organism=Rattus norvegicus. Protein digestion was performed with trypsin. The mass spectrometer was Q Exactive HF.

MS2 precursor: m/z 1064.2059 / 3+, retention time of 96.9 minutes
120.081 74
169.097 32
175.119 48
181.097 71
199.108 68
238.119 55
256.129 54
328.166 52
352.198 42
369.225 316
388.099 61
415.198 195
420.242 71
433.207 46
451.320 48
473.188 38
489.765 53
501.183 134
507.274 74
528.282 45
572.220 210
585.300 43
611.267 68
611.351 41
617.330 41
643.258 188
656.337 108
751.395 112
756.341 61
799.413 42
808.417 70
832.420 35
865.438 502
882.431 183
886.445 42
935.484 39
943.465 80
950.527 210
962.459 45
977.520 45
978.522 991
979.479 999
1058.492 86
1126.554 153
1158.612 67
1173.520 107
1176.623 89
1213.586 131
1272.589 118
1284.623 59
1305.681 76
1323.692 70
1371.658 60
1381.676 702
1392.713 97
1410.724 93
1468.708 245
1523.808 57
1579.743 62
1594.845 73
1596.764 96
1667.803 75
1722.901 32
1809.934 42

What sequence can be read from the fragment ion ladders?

The precursor appears at m/z 1064.2059 with charge 3+; its neutral mass is 3189.596 Da.

Beginning at water plus a proton (19.018), read the y ions from the C-terminus:
y1 175.119: +156.101 = R
y3 369.225: +194.106 = a mass that would fit P + P
y5 585.300: +216.075 = a mass that would fit D + T, or E + S
y6 656.337: +71.037 = A
y8 882.431: +226.094 = a mass that would fit E + P
y9 979.479: +97.048 = P
y10 1126.554: +147.075 = F
y11 1213.586: +87.032 = S
y12 1284.623: +71.037 = A
y13 1381.676: +97.053 = P
y14 1468.708: +87.032 = S
y15 1596.764: +128.056 = Q
y16 1667.803: +71.039 = A
What remains between the final y ion and the whole peptide (MH+)? 1522.80 = an open gap

Reading the b ions from the N-terminus, with a proton (1.007) as the start:
b1 420.242: +419.235 = D with the terminal +304.21
b2 507.274: +87.032 = S
b4 751.395: +244.121 = a mass that would fit F + P, or L/I + M
b5 808.417: +57.022 = G
b6 865.438: +57.021 = G
b7 978.522: +113.084 = L/I
b9 1176.623: +198.101 = a mass that would fit P + T
b10 1323.692: +147.069 = F
b11 1410.724: +87.032 = S
b12 1523.808: +113.084 = L/I
b13 1594.845: +71.037 = A
b14 1722.901: +128.056 = Q
b15 1809.934: +87.033 = S

What the steps support is [TMTpro]-DS[244.121 Da]GGL[198.101 Da]FSLAQSPASFP[226.094 Da]A[216.075 Da][194.106 Da]R; they leave the rest open. L = Leu or Ile.

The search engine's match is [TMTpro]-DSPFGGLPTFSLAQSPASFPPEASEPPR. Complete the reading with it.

The gap of 244.121 is PF, calculated 244.121.
The gap of 198.101 is PT, calculated 198.100.
The gap of 226.094 is PE, calculated 226.095.
The gap of 216.075 is SE, calculated 216.075.
The gap of 194.106 is PP, calculated 194.106.
The peptide's calculated mass is 3189.594 Da.

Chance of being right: 99%
Assigned peaks: 175.119 is y_1 +R; 369.225 is y_3 +PP; 585.300 is y_5 +SE; 656.337 is y_6 +A; 882.431 is y_8 +PE; 979.479 is y_9 +P; 1126.554 is y_10 +F; 1213.586 is y_11 +S; 1284.623 is y_12 +A; 1381.676 is y_13 +P; 1468.708 is y_14 +S; 1596.764 is y_15 +Q; 1667.803 is y_16 +A; 420.242 is b_1 +[TMTpro]-D; 507.274 is b_2 +S; 751.395 is b_4 +PF; 808.417 is b_5 +G; 865.438 is b_6 +G; 978.522 is b_7 +L; 1176.623 is b_9 +PT; 1323.692 is b_10 +F; 1410.724 is b_11 +S; 1523.808 is b_12 +L; 1594.845 is b_13 +A; 1722.901 is b_14 +Q; 1809.934 is b_15 +S; 352.198 is y_3-NH3; 433.207 is y_8-NH3++; 962.459 is y_9-NH3; 1579.743 is y_15-NH3; 1158.612 is b_9-H2O; 1305.681 is b_10-H2O; 1392.713 is b_11-H2O; 950.527 is a_7; 169.097 is int PA; 181.097 is int PT-H2O; 199.108 is int PT; 238.119 is int SPA-H2O; 256.129 is int SPA; 611.267 is int PPEASE; 617.330 is int PTFSLA; 120.081 is imm. F